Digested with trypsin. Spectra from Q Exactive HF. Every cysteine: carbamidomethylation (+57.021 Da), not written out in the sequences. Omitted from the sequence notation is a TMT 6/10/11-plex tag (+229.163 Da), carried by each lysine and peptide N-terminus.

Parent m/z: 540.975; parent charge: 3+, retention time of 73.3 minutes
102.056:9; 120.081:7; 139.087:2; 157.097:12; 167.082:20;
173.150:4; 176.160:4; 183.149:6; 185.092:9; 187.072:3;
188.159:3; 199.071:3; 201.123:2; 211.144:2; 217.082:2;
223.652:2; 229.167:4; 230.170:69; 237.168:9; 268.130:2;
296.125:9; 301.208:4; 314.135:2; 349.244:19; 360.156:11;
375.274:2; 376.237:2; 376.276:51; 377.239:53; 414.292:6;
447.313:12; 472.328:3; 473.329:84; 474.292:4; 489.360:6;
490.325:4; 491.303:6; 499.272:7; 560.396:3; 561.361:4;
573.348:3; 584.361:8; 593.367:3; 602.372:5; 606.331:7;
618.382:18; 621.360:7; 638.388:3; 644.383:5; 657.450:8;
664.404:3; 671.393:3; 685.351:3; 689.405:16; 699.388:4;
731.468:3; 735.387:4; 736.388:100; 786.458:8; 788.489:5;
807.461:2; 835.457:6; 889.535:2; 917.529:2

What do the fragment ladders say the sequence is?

The precursor has m/z 540.975 and charge 3+, which gives a neutral mass of 1619.903 Da.

The y series is read from the C-terminus and starts from water plus a proton (19.018):
y1 376.276: +357.258 = K(+229.16)
y2 473.329: +97.053 = P
y3 602.372: +129.043 = E
y4 689.405: +87.033 = S
y5 786.458: +97.053 = P
Difference between MH+ and the last y ion: 834.45 = a gap (residues unknown)

Reading from the N-terminal end, the b series starts at a proton (1.007):
b1 377.239: +376.232 = F with the terminal +229.16
b2 474.292: +97.053 = P
b3 621.360: +147.068 = F
b4 736.388: +115.028 = D
b5 835.457: +99.069 = V

Matched to FPFDVPSEPK, 1619.896 Da calc.

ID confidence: 0.99
Fragment assignments: y1 376.276 | y2 473.329 | y2(2+) 237.168 | y3 602.372 | y4 689.405 | y5 786.458 | b1 377.239 | b2 474.292 | b3 621.360 | b4 736.388 | b5 835.457 | y3-H2O 584.361 | y4-H2O 671.393 | a1 349.244 | a3 593.367 | a5 807.461 | int(PS-CO) 157.097 | int(PS-H2O) 167.082 | int(PS) 185.092 | int(SE-H2O) 199.071 | int(SE) 217.082 | int(PSE-H2O) 296.125 | int(PSE) 314.135 | int(PFD) 360.156 | immonium E 102.056 | immonium F 120.081 | cleaved tag 230.170